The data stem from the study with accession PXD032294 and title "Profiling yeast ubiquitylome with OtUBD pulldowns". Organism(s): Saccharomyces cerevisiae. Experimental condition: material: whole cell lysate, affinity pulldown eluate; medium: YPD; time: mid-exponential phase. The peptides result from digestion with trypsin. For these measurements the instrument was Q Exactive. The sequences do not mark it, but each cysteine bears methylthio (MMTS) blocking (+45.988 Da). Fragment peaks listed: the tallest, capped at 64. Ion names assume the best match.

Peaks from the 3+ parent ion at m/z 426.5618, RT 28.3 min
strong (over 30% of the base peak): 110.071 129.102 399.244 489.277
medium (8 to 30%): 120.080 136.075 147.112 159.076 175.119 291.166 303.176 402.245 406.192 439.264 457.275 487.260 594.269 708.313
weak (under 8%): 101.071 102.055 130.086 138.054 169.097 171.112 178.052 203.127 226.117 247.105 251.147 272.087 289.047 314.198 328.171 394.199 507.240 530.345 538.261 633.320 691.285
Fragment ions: 147.112 y1 +K; 291.166 y3 +GS; 406.192 y4 +N(+0.98); 507.240 y5 +T; 594.269 y6 +S; 708.313 y7 +N; 457.275 b5; 129.102 y1-H2O; 130.086 y1-NH3; 691.285 y7-NH3; 439.264 b5-H2O
Suggested sequence: KAVASINSTN(+0.98)GSK, probability 99%
Modified residues: deamidation on N10
Matched intensity: 31%
Bond coverage: 7 of 12
Protein match: Fatty aldehyde dehydrogenase HFD1 (HFD1, Q04458)
Protein positions: 321-333
Organism: Saccharomyces cerevisiae
Order not shown by the fragments: K1-S5, G11-S12